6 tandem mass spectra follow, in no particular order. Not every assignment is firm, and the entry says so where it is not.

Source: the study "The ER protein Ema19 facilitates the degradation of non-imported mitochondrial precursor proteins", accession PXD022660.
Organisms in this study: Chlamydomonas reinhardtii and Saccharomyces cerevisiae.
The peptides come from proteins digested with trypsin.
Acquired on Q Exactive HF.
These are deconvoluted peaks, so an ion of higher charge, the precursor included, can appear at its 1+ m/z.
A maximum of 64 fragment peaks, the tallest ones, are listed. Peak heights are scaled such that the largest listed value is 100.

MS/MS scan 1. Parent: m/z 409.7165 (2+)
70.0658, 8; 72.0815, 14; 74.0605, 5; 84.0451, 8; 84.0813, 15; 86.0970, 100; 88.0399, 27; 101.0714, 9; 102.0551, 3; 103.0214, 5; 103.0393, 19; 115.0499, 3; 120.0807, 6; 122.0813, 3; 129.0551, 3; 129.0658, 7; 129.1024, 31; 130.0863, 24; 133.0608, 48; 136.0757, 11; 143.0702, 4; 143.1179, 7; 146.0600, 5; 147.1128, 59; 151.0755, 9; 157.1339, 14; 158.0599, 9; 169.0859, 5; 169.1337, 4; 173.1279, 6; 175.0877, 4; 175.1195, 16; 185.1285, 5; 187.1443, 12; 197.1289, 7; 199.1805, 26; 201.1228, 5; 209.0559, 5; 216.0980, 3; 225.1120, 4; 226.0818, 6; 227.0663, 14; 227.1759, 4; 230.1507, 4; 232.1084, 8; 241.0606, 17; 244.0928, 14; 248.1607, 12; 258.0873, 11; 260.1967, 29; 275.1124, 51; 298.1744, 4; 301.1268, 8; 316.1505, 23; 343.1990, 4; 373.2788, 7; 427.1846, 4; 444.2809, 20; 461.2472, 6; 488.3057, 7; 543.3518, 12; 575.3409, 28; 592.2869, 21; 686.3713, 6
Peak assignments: 84.0451 -> immonium Q-NH3 | 84.0813 -> immonium K-NH3 | 86.0970 -> immonium L/I | 88.0399 -> a1 | 101.0714 -> immonium Q | 129.1024 -> y1-H2O | 130.0863 -> y1-NH3 | 147.1128 -> y1 | 216.0980 -> a2 | 226.0818 -> b2-H2O | 227.0663 -> b2-NH3 | 244.0928 -> b2 | 260.1967 -> y2 | 316.1505 -> internal SDL | 343.1990 -> y6-H2O^2+ | 373.2788 -> y3 | 488.3057 -> y4 | 575.3409 -> y5 | 686.3713 -> y6-NH3
Sequences that fit:
1) DQSDLIK | good
Modified residues: none
Protein: Alanine--tRNA ligase, mitochondrial (ALA1, P40825)

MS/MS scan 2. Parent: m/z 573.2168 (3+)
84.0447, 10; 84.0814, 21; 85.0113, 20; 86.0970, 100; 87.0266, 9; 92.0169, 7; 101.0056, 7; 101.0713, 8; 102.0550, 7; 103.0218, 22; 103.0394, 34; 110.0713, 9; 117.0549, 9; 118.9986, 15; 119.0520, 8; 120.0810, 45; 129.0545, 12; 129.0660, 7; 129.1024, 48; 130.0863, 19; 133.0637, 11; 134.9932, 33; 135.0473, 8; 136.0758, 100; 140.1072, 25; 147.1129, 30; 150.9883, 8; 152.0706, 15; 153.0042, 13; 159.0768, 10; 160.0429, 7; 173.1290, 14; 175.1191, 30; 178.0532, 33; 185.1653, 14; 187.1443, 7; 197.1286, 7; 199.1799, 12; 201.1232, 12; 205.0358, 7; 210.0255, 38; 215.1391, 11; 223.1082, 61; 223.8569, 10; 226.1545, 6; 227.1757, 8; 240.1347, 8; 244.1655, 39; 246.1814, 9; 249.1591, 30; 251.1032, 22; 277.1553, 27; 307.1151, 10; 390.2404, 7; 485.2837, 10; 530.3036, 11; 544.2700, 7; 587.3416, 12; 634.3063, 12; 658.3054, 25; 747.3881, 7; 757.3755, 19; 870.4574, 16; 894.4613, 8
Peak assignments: none made
Sequences that fit: not identified

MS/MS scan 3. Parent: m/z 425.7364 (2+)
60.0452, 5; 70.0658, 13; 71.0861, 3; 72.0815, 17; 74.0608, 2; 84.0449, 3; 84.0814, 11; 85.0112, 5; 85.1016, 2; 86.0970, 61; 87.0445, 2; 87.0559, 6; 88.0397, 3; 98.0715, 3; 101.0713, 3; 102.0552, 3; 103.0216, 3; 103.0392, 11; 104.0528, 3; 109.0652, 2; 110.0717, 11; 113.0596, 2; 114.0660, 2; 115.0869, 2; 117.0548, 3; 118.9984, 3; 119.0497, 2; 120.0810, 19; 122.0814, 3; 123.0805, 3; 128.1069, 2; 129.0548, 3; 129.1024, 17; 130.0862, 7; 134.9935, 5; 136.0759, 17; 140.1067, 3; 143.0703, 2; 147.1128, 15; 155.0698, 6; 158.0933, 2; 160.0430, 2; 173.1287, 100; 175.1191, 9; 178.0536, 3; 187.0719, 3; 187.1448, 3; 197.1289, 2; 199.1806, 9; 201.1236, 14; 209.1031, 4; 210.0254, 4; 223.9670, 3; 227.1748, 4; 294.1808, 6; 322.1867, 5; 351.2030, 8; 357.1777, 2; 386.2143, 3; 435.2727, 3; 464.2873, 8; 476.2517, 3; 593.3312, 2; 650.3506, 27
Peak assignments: 60.0452 -> a1 | 84.0449 -> immonium E-H2O | 84.0814 -> immonium K-NH3 | 86.0970 -> immonium L/I | 102.0552 -> immonium E | 120.0810 -> immonium F | 129.1024 -> y1-H2O | 130.0862 -> y1-NH3 | 147.1128 -> y1 | 173.1287 -> a2 | 187.0719 -> internal GE | 201.1236 -> b2 | 294.1808 -> y2 | 351.2030 -> y3 | 357.1777 -> internal GELG | 464.2873 -> y4 | 593.3312 -> y5 | 650.3506 -> y6
Sequences that fit:
1) SLGELGFK | good
Modified residues: none
Protein: General amino acid permease AGP1 (AGP1, P25376)

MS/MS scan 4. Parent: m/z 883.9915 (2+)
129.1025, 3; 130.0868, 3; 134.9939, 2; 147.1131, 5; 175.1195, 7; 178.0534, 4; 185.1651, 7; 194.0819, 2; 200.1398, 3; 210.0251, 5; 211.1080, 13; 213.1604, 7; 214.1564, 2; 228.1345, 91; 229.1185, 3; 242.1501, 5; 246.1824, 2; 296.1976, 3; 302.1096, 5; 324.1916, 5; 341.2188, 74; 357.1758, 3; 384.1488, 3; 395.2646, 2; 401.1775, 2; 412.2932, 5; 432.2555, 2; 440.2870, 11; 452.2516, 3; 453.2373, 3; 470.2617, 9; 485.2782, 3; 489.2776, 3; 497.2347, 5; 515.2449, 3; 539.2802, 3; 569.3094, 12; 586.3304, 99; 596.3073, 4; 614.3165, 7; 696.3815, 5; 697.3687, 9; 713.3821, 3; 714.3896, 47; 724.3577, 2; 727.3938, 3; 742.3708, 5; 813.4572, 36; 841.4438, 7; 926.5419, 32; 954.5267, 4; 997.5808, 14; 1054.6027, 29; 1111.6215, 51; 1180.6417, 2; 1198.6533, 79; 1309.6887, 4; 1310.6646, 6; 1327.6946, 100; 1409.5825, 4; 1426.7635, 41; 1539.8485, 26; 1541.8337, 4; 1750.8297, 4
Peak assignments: none made
Sequences that fit: unknown

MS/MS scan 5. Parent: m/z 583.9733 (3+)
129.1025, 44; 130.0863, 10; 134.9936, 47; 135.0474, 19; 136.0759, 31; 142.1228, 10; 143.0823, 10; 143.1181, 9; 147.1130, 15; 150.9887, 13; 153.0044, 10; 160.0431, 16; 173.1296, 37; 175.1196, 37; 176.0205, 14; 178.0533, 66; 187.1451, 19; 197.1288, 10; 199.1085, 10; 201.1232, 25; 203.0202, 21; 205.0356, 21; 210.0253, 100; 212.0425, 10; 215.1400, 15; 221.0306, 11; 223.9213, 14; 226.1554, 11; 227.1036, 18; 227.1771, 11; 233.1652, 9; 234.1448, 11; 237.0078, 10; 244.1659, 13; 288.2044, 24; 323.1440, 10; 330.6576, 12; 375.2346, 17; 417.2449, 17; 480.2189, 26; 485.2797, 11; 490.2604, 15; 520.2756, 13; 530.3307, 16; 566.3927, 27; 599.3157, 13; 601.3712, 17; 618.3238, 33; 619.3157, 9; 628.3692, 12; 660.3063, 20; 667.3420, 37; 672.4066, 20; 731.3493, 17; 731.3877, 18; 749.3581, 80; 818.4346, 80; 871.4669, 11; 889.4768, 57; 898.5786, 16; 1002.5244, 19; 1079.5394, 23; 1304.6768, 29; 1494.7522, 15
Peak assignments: none made
Sequences that fit: unidentified

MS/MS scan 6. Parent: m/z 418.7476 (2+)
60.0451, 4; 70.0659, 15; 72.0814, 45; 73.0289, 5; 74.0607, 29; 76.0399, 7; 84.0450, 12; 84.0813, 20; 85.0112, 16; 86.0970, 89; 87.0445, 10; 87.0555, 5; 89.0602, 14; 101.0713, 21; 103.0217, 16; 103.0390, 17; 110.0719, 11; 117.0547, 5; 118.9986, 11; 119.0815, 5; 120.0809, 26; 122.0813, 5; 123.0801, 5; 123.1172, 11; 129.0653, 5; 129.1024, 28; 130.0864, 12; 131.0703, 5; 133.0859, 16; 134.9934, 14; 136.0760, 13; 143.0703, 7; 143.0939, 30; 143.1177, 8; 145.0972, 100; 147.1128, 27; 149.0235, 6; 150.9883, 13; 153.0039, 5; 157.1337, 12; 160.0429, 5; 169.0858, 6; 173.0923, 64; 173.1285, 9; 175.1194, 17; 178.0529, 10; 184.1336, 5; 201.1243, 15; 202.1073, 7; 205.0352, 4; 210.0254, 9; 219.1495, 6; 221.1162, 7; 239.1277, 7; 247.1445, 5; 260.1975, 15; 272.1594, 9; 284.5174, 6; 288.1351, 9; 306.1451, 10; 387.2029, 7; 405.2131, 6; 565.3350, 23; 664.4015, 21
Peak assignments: none made
Sequences that fit: unknown